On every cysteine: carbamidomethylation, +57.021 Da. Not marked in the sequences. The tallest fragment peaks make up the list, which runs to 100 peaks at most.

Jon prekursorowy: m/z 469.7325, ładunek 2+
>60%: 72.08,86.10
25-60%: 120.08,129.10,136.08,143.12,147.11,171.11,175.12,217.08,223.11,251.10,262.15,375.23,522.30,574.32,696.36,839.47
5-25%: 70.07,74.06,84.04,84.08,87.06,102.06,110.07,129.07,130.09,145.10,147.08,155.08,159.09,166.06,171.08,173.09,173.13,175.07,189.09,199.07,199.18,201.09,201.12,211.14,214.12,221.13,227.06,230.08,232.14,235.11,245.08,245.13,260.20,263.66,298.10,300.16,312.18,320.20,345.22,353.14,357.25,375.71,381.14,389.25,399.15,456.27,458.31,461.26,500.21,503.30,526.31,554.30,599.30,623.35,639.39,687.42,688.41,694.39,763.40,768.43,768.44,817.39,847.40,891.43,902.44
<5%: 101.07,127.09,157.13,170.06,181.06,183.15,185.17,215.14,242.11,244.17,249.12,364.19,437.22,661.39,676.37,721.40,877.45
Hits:
1) EDATFLSR (confidence 0.99)
Modified residues: none
Molecular formula: C40H63N11O15
Theoretical neutral mass: 937.4505 Da
Intensity explained: 32%
Measured neutral mass: 937.450 Da
Residues whose order the peaks leave open: E1-D2
Peak assignments: 74.06 (imm. T); 84.04 (imm. E-H2O); 86.10 (imm. L/I); 102.06 (a1); 120.08 (imm. F); 175.12 (y1); 217.08 (a2); 227.06 (b2-H2O); 245.08 (b2); 245.13 (y2-NH3); 262.15 (y2); 298.10 (b3-H2O); 312.18 (y5++); 375.23 (y3); 399.15 (b4-H2O); 522.30 (y4); 623.35 (y5); 694.39 (y6)

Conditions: The sample was sourced from Arabidopsis thaliana. Conditions of this sample: strain: Col-0; material: root; treatment: biotin 150 µM, 1 h; extract: streptavidin pull-down of biotinylated proteins. Protein cleavage by trypsin. The instrument in this experiment was Q Exactive HF. Processing: isotope clusters collapsed and converted to charge 1; other peaks left as measured.